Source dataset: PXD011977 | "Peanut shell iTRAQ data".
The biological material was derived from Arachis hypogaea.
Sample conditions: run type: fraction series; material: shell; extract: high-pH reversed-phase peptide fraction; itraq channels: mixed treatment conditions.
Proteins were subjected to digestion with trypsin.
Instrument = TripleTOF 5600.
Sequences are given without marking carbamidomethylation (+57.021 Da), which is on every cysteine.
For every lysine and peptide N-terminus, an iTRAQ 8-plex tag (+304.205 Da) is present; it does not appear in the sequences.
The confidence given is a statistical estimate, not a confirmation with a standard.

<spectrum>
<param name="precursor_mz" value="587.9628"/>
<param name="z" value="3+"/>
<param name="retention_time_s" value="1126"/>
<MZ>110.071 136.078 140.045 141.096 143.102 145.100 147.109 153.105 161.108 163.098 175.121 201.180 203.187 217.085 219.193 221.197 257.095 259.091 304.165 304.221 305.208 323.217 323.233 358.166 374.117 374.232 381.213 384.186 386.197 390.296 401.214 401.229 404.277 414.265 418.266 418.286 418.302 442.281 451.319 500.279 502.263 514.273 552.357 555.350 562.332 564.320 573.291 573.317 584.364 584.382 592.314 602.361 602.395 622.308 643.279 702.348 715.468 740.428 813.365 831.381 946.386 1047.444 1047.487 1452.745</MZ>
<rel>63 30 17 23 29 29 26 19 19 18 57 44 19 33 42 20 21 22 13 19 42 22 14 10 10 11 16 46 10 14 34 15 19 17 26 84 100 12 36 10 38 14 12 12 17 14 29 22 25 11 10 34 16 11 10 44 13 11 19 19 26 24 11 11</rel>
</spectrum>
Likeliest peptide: LPSITDEEATPER - 99%
Modifications: only the fixed ones; Molecular formula: C68[13C]7H124N19[15N]O28; Calculated mass: 1760.9099 Da; Explained intensity: 31%; Bond coverage: 9 of 12; Residues the ladder does not order: P2-I4, T5-D6
Fragment assignments: 175.121 is y1 | 304.165 is y2 | 384.186 is y3-17 | 390.296 is a1 | 401.214 is y3 | 418.302 is b1 | 502.263 is y4 | 573.291 is y5 | 584.364 is b3-18 | 702.348 is y6 | 715.468 is b4 | 813.365 is y7-18 | 831.381 is y7 | 1047.444 is y9